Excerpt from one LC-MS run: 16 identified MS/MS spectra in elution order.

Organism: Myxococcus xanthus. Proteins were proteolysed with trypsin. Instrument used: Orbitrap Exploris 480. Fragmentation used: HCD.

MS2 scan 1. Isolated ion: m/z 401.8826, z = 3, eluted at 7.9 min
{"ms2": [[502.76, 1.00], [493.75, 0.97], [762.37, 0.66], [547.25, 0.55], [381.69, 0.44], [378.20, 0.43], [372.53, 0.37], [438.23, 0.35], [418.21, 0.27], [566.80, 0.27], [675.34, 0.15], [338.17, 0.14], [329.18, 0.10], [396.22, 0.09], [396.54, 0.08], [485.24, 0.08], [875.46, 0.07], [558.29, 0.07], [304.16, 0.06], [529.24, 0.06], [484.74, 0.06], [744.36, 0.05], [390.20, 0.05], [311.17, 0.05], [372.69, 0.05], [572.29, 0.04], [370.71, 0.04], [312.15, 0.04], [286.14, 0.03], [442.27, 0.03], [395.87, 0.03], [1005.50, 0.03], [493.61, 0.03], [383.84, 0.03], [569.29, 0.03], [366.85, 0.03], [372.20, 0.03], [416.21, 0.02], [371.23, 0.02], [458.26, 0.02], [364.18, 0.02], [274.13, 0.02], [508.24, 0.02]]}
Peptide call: AKEISKENER [secure, 99%]
Fragment annotation: 304.16 y2 +ER, 418.21 y3 +N, 547.25 y4 +E, 274.13 y4 2+, 675.34 y5 +K, 338.17 y5 2+, 762.37 y6 +S, 381.69 y6 2+, 875.46 y7 +I, 438.23 y7 2+, 502.76 y8 2+ +E, 566.80 y9 2+ +K, 378.20 y9 3+, 329.18 b3 +AKE, 442.27 b4 +I, 529.24 y4-H2O, 744.36 y6-H2O, 372.69 y6-H2O 2+, 493.75 y8-H2O 2+, 558.29 y9-NH3 2+, 311.17 b3-H2O, 312.15 b3-NH3, 371.23 internal-KEI, 458.26 internal-KEIS

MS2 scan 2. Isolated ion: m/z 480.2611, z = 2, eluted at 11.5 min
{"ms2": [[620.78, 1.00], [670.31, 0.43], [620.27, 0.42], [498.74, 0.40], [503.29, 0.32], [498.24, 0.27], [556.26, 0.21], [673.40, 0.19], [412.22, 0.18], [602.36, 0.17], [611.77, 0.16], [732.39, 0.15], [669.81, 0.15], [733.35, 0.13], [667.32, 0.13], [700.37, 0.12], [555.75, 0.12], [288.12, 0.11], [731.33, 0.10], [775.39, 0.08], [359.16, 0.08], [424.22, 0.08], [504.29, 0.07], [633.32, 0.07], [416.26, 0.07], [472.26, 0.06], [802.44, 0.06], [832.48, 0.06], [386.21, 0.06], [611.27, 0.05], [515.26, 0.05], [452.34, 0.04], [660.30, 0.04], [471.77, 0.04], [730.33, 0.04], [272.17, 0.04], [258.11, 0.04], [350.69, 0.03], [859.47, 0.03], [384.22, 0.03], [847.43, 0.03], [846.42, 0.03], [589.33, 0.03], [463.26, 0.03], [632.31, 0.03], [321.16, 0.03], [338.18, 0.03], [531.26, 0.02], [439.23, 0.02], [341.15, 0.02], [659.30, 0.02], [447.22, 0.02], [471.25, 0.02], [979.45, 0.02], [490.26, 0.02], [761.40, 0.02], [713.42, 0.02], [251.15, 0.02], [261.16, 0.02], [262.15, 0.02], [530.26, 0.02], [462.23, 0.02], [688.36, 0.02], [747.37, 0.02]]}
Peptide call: ALSGAIEGGGK [probable, 90%]
Fragment annotation: 261.16 y3 +GGK, 447.22 y5 +EG, 688.36 y8 +GAI, 775.39 y9 +S, 471.25 parent-H2O 2+

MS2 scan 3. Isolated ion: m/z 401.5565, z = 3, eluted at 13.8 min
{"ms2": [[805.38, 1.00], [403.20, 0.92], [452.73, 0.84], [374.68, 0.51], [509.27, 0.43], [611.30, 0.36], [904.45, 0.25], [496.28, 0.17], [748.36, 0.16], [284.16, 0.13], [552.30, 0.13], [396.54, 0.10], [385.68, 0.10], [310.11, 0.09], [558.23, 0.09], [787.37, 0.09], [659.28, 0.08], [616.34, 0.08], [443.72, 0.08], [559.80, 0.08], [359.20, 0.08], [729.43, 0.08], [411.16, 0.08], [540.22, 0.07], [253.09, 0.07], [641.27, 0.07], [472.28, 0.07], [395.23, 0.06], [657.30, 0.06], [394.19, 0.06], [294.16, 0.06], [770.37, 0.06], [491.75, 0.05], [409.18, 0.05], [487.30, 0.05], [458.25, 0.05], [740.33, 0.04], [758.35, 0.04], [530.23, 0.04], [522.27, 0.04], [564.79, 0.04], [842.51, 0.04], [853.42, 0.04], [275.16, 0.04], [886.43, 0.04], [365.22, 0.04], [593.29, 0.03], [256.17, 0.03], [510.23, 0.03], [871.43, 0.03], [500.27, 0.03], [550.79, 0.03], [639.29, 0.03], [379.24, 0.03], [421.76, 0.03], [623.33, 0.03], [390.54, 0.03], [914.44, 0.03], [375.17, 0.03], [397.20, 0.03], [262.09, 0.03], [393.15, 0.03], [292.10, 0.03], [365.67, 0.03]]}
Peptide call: VC(+57.02)TLLEKPSR [probable, 90%]
Fragment annotation: 359.20 y3 +PSR, 487.30 y4 +K, 616.34 y5 +E, 729.43 y6 +L, 365.22 y6 2+, 842.51 y7 +L, 421.76 y7 2+, 472.28 y8 2+ +T, 552.30 y9 2+ +C(+57.02)
Probably mixed in: STLVGHDTFTK (3+), giving 395.23 y3, 496.28 y4, 611.30 y5, 748.36 y6, 805.38 y7, 904.45 y8

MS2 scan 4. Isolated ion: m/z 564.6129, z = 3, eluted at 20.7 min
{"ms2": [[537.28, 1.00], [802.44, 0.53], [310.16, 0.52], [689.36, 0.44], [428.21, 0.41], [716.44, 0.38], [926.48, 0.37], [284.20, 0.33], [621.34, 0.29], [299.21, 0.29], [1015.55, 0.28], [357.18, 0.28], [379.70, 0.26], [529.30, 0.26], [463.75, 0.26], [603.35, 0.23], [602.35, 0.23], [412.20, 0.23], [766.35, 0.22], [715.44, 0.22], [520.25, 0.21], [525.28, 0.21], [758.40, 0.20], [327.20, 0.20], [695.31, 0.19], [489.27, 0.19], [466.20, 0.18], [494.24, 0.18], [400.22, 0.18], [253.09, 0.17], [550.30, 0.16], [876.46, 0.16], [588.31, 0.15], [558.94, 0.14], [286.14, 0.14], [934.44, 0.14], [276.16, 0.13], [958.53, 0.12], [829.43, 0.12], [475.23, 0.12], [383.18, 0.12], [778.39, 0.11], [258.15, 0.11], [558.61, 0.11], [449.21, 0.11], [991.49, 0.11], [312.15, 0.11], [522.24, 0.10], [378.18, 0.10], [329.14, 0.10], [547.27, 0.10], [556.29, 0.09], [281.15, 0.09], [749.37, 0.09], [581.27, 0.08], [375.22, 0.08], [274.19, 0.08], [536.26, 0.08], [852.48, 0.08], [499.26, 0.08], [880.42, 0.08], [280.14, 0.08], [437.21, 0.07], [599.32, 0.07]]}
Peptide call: HGSELGNAPAHALFDR [secure, 99%]
Fragment annotation: 437.21 y3 +FDR, 550.30 y4 +L, 621.34 y5 +A, 758.40 y6 +H, 379.70 y6 2+, 829.43 y7 +A, 926.48 y8 +P, 463.75 y8 2+, 499.26 y9 2+ +A, 556.29 y10 2+ +N, 581.27 b6, 695.31 b7 +N, 766.35 b8 +A, 934.44 b10 +PA, 558.61 parent-H2O 3+, 558.94 parent-NH3 3+, 280.14 internal-AHA

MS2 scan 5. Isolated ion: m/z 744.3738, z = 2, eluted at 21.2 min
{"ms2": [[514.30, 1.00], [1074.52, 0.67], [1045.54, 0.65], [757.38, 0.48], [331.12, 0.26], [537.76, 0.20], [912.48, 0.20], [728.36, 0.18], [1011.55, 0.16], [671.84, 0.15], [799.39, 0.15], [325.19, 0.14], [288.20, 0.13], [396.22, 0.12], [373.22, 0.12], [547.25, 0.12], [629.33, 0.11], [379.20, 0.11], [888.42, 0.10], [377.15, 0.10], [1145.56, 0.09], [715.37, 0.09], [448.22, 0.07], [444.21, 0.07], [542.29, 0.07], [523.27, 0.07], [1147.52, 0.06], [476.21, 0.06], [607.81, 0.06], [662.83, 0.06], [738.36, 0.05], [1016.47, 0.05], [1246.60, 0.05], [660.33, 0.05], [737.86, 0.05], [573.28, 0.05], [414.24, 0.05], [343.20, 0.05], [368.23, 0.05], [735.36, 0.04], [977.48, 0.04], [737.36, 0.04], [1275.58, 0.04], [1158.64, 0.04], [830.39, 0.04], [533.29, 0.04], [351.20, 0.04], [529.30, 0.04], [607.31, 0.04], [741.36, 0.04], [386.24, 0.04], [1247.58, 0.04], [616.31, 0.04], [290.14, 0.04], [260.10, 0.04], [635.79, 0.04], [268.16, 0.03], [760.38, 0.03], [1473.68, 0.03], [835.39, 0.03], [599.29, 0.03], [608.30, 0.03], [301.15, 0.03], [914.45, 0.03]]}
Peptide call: GLATAPFDGEGVPTR [probable, 90%]
Fragment annotation: 373.22 y3 +PTR, 715.37 y7, 977.48 y9 +FD, 1074.52 y10 +P, 537.76 y10 2+, 1145.56 y11 +A, 573.28 y11 2+, 1246.60 y12 +T, 343.20 b4, 414.24 b5 +A, 830.39 b9, 1016.47 b11 +EG, 325.19 b4-H2O, 396.22 b5-H2O

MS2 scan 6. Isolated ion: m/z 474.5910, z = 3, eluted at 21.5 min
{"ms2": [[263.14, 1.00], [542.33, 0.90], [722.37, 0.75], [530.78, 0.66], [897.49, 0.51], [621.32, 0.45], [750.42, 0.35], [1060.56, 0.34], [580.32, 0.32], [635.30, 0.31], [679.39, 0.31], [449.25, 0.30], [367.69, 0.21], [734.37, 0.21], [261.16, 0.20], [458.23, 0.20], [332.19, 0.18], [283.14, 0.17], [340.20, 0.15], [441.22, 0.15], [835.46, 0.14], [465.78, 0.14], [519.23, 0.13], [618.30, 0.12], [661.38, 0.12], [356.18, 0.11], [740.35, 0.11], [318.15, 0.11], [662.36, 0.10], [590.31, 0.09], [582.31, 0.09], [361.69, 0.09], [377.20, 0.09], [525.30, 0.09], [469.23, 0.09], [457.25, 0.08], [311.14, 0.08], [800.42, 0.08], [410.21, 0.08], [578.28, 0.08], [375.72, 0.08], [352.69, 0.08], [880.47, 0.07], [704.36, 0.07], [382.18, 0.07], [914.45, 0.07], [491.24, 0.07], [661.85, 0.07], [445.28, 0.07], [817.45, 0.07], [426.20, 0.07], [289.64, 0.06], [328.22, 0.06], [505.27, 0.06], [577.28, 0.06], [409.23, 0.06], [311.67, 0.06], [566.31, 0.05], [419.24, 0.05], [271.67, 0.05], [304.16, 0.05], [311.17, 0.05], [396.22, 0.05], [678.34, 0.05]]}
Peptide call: VYVYFAHPIANK [secure, 99%]
Fragment annotation: 261.16 y2 +NK, 332.19 y3 +A, 445.28 y4 +I, 542.33 y5 +P, 271.67 y5 2+, 679.39 y6 +H, 340.20 y6 2+, 750.42 y7 +A, 375.72 y7 2+, 897.49 y8 +F, 449.25 y8 2+, 1060.56 y9 +Y, 530.78 y9 2+, 580.32 y10 2+ +V, 661.85 y11 2+ +Y, 263.14 b2 +VY, 525.30 y5-NH3, 662.36 y6-NH3, 880.47 y8-NH3, 283.14 internal-YF-CO, 311.14 internal-YF, 382.18 internal-YFA, 396.22 internal-PIAN, 410.21 internal-VYF, 419.24 internal-AHPI, 426.20 internal-YVY, 519.23 internal-YFAH
Probably mixed in: LLTPFTEK (2+), giving 328.22 b3, 377.20 y3, 621.32 y5, 722.37 y6, 835.46 y7

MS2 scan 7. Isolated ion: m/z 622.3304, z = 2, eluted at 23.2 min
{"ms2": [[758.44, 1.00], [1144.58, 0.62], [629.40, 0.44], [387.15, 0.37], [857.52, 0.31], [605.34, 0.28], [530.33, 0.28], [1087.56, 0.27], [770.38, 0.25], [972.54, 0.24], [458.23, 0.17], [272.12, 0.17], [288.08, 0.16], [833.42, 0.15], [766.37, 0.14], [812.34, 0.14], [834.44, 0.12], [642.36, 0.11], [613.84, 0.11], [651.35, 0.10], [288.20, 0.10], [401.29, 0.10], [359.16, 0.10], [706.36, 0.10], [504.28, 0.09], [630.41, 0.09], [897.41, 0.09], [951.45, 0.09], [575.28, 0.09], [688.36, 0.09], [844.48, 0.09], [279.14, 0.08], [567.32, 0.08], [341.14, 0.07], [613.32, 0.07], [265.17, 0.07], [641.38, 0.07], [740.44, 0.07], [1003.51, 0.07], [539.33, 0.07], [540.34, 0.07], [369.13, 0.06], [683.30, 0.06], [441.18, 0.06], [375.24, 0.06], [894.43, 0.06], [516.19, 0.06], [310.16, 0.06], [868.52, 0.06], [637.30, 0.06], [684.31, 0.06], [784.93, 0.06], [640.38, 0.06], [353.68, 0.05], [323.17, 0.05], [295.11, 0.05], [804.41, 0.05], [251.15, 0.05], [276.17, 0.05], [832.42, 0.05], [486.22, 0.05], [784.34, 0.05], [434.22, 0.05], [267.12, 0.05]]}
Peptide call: VGDDVEVEILR [secure, 99%]
Fragment annotation: 288.20 y2 +LR, 401.29 y3 +I, 530.33 y4 +E, 629.40 y5 +V, 758.44 y6 +E, 857.52 y7 +V, 972.54 y8 +D, 1087.56 y9 +D, 1144.58 y10 +G, 272.12 b3 +VGD, 387.15 b4 +D, 486.22 b5 +V, 740.44 y6-H2O, 359.16 a4, 458.23 a5, 613.32 parent-H2O 2+, 288.08 internal-GDD
Probably mixed in: SDHTLEEVGQDFEVTR (3+), giving 276.17 y2, 375.24 y3, 504.28 y4, 651.35 y5, 683.30 b6, 766.37 y6, 812.34 b7, 894.43 y7, 951.45 y8

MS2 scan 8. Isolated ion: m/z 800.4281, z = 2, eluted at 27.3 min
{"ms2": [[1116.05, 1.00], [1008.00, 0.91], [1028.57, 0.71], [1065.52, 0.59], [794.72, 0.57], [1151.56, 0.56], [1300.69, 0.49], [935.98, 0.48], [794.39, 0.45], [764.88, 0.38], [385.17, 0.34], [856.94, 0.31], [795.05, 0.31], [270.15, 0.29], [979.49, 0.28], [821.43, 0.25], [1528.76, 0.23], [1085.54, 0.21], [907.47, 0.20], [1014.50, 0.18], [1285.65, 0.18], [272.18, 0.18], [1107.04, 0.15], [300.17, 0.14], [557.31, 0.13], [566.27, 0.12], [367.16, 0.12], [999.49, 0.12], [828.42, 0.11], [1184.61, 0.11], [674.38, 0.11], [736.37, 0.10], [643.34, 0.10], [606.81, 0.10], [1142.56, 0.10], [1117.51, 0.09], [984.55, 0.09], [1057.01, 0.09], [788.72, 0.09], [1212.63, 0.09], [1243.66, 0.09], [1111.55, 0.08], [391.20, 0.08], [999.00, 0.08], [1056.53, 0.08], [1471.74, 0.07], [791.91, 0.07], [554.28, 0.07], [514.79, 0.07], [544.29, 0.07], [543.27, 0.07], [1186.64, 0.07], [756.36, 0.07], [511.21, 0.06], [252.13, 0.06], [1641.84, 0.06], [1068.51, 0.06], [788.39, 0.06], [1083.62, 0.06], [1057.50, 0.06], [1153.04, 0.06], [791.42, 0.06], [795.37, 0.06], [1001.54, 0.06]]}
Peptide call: LWGGGTPSAVALVSER [probable, 90%]
Fragment annotation: 391.20 y3 +SER, 674.38 y6 +ALV, 1028.57 y10, 514.79 y10 2+, 1186.64 y12 +GT, 1243.66 y13 +G, 1300.69 y14 +G, 300.17 b2 +LW, 756.36 b8, 979.49 b11-H2O, 272.18 a2, 791.42 parent-H2O 2+, 791.91 parent-NH3 2+

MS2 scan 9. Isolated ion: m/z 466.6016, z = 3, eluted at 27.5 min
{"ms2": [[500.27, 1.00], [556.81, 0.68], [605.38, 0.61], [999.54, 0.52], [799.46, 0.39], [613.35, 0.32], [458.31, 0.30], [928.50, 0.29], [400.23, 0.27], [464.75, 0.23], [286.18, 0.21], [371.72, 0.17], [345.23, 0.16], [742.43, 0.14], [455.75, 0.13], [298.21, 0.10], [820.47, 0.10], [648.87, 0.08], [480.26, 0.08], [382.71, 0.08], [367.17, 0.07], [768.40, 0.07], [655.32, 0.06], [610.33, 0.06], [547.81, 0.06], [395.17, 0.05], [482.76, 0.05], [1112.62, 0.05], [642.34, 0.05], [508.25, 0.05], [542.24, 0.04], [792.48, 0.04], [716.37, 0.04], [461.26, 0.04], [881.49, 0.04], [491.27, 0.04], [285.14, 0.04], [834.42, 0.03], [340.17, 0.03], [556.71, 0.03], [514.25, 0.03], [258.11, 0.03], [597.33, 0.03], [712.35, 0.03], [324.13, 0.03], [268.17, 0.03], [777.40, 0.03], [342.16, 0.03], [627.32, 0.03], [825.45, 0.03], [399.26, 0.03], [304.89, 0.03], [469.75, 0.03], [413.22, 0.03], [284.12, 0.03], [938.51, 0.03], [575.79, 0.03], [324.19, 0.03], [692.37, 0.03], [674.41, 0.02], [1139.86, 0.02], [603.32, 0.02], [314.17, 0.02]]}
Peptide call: TALLAEGHFLIGR [secure, 99%]
Fragment annotation: 345.23 y3 +IGR, 458.31 y4 +L, 605.38 y5 +F, 742.43 y6 +H, 371.72 y6 2+, 799.46 y7 +G, 400.23 y7 2+, 928.50 y8 +E, 464.75 y8 2+, 999.54 y9 +A, 500.27 y9 2+, 1112.62 y10 +L, 556.81 y10 2+, 613.35 y11 2+ +L, 648.87 y12 2+ +A, 286.18 b3 +TAL, 399.26 b4 +L, 455.75 y8-H2O 2+, 491.27 y9-H2O 2+, 547.81 y10-H2O 2+, 268.17 b3-H2O, 258.11 internal-AEG, 285.14 internal-HF, 298.21 internal-ALL, 314.17 internal-LAE, 324.13 internal-EGH, 395.17 internal-AEGH

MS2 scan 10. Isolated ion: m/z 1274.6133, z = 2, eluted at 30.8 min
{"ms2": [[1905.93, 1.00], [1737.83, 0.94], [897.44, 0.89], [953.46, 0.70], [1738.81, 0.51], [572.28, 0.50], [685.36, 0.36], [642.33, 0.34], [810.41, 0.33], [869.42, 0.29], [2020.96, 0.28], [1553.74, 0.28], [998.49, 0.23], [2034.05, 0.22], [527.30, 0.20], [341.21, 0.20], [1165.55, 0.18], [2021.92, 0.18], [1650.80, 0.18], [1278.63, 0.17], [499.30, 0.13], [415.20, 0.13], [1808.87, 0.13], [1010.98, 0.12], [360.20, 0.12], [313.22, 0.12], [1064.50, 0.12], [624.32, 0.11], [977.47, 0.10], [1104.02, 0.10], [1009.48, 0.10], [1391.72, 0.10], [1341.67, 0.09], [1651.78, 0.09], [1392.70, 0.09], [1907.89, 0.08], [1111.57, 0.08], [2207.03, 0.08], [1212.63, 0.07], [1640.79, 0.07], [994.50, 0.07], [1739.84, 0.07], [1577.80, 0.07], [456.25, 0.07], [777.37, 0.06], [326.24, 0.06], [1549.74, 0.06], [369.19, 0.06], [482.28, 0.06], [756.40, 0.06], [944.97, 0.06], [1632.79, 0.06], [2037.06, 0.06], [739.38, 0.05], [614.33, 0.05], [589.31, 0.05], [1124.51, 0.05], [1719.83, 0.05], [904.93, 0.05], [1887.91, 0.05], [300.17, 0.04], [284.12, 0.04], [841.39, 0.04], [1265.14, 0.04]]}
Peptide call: AGVLWDPAPSPDETLTPDLPDANR picked at isotope +1 [probable, 90%]
Fragment annotation: 360.20 y3 +ANR, 572.28 y5 +PD, 685.36 y6 +L, 897.44 y8 +PD, 998.49 y9 +T, 1111.57 y10 +L, 1212.63 y11 +T, 1341.67 y12 +E, 1553.74 y14 +PD, 777.37 y14 2+, 1640.79 y15 +S, 1737.83 y16 +P, 869.42 y16 2+, 1808.87 y17 +A, 904.93 y17 2+, 1905.93 y18 +P, 953.46 y18 2+, 2020.96 y19 +D, 1010.98 y19 2+, 2207.03 y20 +W, 1104.02 y20 2+, 341.21 b4, 527.30 b5 +W, 642.33 b6 +D, 739.38 b7 +P, 810.41 b8 +A, 994.50 b10 +PS, 1549.74 b15, 1650.80 b16 +T, 1719.83 y16-H2O, 1887.91 y18-H2O, 1632.79 b16-H2O, 313.22 a4, 499.30 a5, 614.33 a6, 284.12 internal-DPA, 300.17 internal-LW, 415.20 internal-LWD

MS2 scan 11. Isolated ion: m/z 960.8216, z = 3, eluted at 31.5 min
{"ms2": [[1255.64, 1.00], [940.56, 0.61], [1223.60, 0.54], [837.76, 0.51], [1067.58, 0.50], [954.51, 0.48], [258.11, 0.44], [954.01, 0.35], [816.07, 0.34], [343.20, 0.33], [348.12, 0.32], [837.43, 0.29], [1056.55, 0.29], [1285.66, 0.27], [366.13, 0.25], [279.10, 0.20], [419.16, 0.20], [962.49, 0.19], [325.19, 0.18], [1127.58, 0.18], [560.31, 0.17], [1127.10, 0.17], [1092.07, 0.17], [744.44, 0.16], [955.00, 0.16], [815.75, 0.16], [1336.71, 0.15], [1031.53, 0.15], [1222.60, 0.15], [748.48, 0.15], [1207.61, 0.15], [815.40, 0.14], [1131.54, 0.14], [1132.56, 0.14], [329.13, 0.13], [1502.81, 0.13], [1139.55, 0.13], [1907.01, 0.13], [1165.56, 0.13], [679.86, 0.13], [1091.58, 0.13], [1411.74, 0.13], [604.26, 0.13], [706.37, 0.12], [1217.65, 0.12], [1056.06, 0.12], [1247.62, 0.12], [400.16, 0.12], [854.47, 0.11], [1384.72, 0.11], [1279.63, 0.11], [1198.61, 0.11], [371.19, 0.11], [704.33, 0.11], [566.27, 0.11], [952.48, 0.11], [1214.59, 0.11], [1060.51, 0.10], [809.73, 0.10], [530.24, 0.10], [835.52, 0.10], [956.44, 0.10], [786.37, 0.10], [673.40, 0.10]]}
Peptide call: EAGLPC(+57.02)AAGFPIGHGDINYPVALGTQVR [probable, 90%]
Fragment annotation: 560.31 y5, 673.40 y6 +L, 744.44 y7 +A, 940.56 y9 +PV, 1217.65 y11 +NY, 1502.81 y14 +GDI, 1907.01 y18, 954.01 y18 2+, 1056.06 y20 2+ +GF, 1091.58 y21 2+ +A, 1127.10 y22 2+ +A, 1255.64 y24 2+ +PC(+57.02), 258.11 b3 +EAG, 371.19 b4 +L, 1198.61 y23-NH3 2+, 956.44 b10-H2O, 1223.60 b13-H2O, 1060.51 b21-NH3 2+, 343.20 a4, 329.13 internal-PC(+57.02)A, 400.16 internal-PC(+57.02)AA, 604.26 internal-PC(+57.02)AAGF, 954.51 y18 2+ iso1, 1056.55 y20 2+ iso1

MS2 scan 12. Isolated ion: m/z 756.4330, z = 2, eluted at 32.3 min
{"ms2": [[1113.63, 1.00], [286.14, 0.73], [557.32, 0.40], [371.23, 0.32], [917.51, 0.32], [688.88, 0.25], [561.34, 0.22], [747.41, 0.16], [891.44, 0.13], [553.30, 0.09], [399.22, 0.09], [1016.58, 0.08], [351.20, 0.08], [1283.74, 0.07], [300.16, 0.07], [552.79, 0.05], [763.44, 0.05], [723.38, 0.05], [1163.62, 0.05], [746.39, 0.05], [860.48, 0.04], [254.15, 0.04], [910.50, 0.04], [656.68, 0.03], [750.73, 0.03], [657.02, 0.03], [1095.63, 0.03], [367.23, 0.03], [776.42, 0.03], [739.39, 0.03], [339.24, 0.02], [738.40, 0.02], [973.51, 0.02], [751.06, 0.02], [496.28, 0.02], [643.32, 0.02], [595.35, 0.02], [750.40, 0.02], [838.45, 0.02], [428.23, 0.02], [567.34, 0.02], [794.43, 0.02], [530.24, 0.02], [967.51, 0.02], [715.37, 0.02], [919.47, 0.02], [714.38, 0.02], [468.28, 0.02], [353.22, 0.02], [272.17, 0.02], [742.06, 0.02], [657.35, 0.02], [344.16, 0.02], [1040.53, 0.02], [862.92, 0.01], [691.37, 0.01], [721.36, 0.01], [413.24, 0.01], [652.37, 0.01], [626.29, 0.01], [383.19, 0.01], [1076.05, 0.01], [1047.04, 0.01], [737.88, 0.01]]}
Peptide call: VEGLPVGLGEPIFGK [probable, 90%]
Fragment annotation: 351.20 y3 +FGK, 561.34 y5 +PI, 747.41 y7 +GE, 860.48 y8 +L, 917.51 y9 +G, 1016.58 y10 +V, 1113.63 y11 +P, 557.32 y11 2+, 1283.74 y13 +GL, 286.14 b3 +VEG, 399.22 b4 +L, 496.28 b5 +P, 595.35 b6 +V, 652.37 b7 +G, 1095.63 y11-H2O, 371.23 a4, 468.28 a5, 254.15 internal-PVG, 300.16 internal-EGL, 367.23 internal-GLPV, 553.30 internal-PVGLGE

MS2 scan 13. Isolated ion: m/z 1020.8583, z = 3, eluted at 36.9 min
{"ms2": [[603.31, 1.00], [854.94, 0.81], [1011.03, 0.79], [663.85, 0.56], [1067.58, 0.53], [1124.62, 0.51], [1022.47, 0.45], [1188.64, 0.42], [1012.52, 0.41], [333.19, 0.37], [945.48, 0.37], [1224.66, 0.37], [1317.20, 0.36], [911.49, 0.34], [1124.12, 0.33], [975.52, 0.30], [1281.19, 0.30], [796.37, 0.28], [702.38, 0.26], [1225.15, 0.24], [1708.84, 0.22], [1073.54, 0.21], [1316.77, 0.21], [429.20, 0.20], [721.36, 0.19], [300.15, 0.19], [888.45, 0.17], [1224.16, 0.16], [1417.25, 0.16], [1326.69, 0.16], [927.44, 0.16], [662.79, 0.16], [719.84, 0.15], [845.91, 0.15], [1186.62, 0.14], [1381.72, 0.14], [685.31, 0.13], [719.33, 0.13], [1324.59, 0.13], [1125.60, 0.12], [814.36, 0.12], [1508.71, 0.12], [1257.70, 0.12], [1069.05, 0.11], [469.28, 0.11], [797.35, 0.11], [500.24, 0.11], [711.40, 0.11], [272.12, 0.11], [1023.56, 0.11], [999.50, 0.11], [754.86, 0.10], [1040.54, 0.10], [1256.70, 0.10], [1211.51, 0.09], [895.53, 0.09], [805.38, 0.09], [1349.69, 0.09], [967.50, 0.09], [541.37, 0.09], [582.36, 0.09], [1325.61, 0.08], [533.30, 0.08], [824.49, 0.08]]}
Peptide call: DIAEANAELLAQLPGIDPARIPSMQEAAR [probable, 90%]
Fragment annotation: 1326.69 y12, 663.85 y12 2+, 721.36 y13 2+ +D, 854.94 y16 2+ +PGI, 911.49 y17 2+ +L, 975.52 y18 2+ +Q, 1011.03 y19 2+ +A, 1067.58 y20 2+ +L, 1124.12 y21 2+ +L, 1188.64 y22 2+ +E, 1224.16 y23 2+ +A, 1281.19 y24 2+ +N, 300.15 b3 +DIA, 429.20 b4 +E, 500.24 b5 +A, 685.31 b7 +NA, 814.36 b8 +E, 927.44 b9 +L, 1040.54 b10 +L, 272.12 internal-AEA, 1124.62 y21 2+ iso1, 1224.66 y23 2+ iso1

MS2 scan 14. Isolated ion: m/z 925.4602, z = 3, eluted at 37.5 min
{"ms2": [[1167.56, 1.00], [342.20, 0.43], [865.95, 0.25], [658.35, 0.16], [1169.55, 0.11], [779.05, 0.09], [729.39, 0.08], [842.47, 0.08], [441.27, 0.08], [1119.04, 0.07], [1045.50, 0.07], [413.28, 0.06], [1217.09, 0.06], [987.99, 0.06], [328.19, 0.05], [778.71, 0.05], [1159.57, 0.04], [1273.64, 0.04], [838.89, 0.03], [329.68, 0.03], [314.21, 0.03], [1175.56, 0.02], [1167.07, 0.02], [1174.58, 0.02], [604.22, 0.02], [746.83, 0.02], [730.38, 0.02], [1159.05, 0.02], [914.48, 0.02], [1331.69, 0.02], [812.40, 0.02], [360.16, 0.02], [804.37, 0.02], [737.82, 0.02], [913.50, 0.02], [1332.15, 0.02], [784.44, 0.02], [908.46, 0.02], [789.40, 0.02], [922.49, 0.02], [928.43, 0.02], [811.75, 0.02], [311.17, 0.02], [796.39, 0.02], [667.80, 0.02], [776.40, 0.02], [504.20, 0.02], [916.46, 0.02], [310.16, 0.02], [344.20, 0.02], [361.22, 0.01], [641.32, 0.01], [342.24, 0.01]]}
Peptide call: IDIVPFDEDPARFVC(+57.02)SALAPAEVSR [probable, 90%]
Fragment annotation: 361.22 y3 +VSR, 658.35 y6 +PAE, 329.68 y6 2+, 729.39 y7 +A, 842.47 y8 +L, 913.50 y9 +A, 865.95 y16 2+, 987.99 y18 2+ +ED, 1045.50 y19 2+ +D, 1119.04 y20 2+ +F, 1167.56 y21 2+ +P, 1217.09 y22 2+ +V, 1273.64 y23 2+ +I, 342.20 b3 +IDI, 441.27 b4 +V, 641.32 y6-NH3, 1159.05 y21-NH3 2+, 314.21 a3, 413.28 a4, 328.19 internal-DIV, 360.16 internal-PFD, 604.22 internal-PFDED

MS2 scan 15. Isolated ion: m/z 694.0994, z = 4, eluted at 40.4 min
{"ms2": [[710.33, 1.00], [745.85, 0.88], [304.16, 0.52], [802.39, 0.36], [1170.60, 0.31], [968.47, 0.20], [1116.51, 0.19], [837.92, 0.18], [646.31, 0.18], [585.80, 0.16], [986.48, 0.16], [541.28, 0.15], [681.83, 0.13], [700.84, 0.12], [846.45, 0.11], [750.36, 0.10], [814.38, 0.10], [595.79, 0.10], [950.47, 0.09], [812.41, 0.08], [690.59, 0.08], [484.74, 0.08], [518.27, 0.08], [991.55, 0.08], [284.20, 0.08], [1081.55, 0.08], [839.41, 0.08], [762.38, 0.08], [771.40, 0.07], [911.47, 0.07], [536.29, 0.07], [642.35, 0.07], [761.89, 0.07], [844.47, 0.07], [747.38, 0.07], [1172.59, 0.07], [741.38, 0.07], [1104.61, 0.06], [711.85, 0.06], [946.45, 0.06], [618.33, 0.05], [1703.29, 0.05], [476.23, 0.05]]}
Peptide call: EFMHLLGASLALAGATAC(+57.02)STRPVDER [probable, 90%]
Fragment annotation: 304.16 y2 +ER, 518.27 y4 +VD, 595.79 y10 2+, 646.31 y11 2+ +T, 681.83 y12 2+ +A, 710.33 y13 2+ +G, 745.85 y14 2+ +A, 802.39 y15 2+ +L, 837.92 y16 2+ +A, 771.40 b6, 986.48 b9 +GAS, 1170.60 b11 +LA, 585.80 b11 2+, 642.35 b12 2+ +L, 968.47 b9-H2O, 484.74 b9-H2O 2+, 1081.55 b10-H2O, 541.28 b10-H2O 2+, 284.20 internal-LLG

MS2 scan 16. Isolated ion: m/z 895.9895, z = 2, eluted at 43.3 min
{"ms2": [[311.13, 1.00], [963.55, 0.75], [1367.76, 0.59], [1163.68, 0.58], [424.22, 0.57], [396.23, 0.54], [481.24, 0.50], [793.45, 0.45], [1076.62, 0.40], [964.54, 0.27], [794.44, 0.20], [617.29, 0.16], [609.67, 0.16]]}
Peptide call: (-17.03)-QQAIGFSLGLGSFELLK [probable, 90%]
Fragment annotation: 793.45 y7, 963.55 y9 +GL, 1367.76 y13, 311.13 b3 +(-17.03)-QQA, 424.22 b4 +I, 481.24 b5 +G, 396.23 a4